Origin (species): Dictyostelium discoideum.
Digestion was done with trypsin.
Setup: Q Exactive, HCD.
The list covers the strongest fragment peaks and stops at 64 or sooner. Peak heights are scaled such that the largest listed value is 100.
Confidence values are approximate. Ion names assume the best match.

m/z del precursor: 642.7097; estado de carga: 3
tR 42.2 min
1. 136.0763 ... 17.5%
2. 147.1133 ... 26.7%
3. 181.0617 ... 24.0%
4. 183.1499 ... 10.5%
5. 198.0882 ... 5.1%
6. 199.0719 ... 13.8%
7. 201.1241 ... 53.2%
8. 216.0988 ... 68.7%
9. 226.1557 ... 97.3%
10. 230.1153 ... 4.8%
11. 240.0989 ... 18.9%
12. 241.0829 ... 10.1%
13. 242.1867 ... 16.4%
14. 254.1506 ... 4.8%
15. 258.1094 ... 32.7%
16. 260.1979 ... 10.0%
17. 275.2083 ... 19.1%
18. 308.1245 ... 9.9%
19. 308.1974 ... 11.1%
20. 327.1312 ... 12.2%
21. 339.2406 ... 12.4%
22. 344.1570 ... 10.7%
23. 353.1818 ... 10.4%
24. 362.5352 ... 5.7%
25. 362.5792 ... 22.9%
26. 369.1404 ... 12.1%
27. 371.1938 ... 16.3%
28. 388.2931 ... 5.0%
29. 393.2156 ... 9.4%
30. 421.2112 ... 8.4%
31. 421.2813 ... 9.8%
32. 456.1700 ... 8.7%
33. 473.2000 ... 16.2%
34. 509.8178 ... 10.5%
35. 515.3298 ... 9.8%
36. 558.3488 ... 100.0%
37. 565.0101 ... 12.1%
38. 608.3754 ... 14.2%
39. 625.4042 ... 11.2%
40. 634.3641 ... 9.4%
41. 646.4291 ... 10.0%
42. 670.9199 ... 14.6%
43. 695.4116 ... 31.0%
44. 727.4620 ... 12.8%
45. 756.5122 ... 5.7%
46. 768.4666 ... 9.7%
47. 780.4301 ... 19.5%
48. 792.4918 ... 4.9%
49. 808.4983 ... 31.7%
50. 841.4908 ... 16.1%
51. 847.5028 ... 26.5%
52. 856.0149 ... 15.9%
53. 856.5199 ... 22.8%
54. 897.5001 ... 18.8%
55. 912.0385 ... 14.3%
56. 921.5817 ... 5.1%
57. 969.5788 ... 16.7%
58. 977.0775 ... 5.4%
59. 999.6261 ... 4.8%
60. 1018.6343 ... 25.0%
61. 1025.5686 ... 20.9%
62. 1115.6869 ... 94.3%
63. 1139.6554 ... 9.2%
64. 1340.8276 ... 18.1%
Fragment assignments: 136.0763 = immonium Y, 147.1133 = y1, 198.0882 = b2-H2O, 199.0719 = b2-NH3, 201.1241 = int(LS), 216.0988 = b2, 226.1557 = int(PK), 230.1153 = int(QE-CO), 240.0989 = int(QE-H2O), 242.1867 = int(LK), 258.1094 = int(QE), 275.2083 = y2, 308.1245 = int(SGY), 308.1974 = int(PPI), 327.1312 = b3-NH3, 339.2406 = int(LPK), 344.1570 = b3, 353.1818 = int(QEL-H2O), 371.1938 = int(QEL), 388.2931 = y3, 421.2112 = int(LSGY), 421.2813 = int(PPIL), 456.1700 = b4-NH3, 473.2000 = b4, 509.8178 = y9++, 558.3488 = y10++, 608.3754 = y5, 646.4291 = int(PKPPIL), 670.9199 = y12++, 695.4116 = y6, 727.4620 = y13++, 808.4983 = y7, 847.5028 = y15-NH3++, 856.0149 = y15++, 856.5199 = y15++ iso1, 921.5817 = y8, 1018.6343 = y9, 1115.6869 = y10, 1340.8276 = y12
Peptide: SQQELPKPPILSGYLKK 0.99
Chemical formula: C89H148N22O25
Monoisotopic mass: 1925.0986 Da
Bond coverage: 13 of 16
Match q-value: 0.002
Source protein: PH domain-containing protein DDB_G0275795 (DDB_G0275795, Q1ZXL0)
Protein positions: 117-133
Observed mass: 1925.107 Da